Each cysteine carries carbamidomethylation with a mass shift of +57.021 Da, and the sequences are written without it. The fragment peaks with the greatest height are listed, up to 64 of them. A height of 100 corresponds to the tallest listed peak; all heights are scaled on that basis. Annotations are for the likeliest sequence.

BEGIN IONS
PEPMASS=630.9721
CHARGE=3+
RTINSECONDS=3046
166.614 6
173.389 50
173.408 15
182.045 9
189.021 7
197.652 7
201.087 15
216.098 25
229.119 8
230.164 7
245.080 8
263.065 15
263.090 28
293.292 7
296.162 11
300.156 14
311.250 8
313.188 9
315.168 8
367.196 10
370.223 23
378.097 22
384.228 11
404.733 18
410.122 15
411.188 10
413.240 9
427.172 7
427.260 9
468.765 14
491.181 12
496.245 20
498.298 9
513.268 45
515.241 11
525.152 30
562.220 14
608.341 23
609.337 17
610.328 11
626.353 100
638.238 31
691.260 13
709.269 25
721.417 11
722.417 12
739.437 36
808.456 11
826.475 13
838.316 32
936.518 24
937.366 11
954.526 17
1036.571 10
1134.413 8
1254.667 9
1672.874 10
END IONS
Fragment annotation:
m/z 263.090: y_2 +DE
m/z 410.122: y_3 +M(+15.99)
m/z 525.152: y_4 +D
m/z 638.238: y_5 +L
m/z 709.269: y_6 +A
m/z 838.316: y_7 +E
m/z 313.188: b_3 +QAL
m/z 384.228: b_4 +A
m/z 513.268: b_5 +E
m/z 626.353: b_6 +I
m/z 739.437: b_7 +I
m/z 826.475: b_8 +S
m/z 954.526: b_9 +Q
m/z 245.080: y_2-H2O
m/z 691.260: y_6-H2O
m/z 296.162: b_3-NH3
m/z 367.196: b_4-NH3
m/z 496.245: b_5-NH3
m/z 608.341: b_6-H2O
m/z 721.417: b_7-H2O
m/z 722.417: b_7-NH3
m/z 808.456: b_8-H2O
m/z 936.518: b_9-H2O
m/z 1036.571: b_10-NH3
m/z 201.087: internal AE
m/z 216.098: internal SQ
m/z 229.119: internal VE
m/z 300.156: internal VEA
m/z 315.168: internal SQV
m/z 378.097: internal DM(+15.99)D
m/z 413.240: internal VEAL
m/z 427.260: internal LAEI
m/z 491.181: internal LDM(+15.99)D
Candidate: QALAEIISQVEALDM(+15.99)DE (99%)
Error: +0.9 ppm | Explained intensity: 69% | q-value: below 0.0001 | Observed mass: 1889.894 Da | Peptide ends: one end was not made by the enzyme

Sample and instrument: Sample source (organism): Ferrimicrobium acidiphilum DSM 19497. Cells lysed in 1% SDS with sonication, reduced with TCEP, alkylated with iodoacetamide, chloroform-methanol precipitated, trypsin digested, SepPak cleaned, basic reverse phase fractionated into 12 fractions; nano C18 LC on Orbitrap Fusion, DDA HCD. Sample details: run type: fraction series; strain: DSM 19497; material: cells; fraction: basic reverse phase fraction 09. The peptides come from proteins digested with trypsin. MS/MS on Orbitrap Fusion, fragmentation by HCD.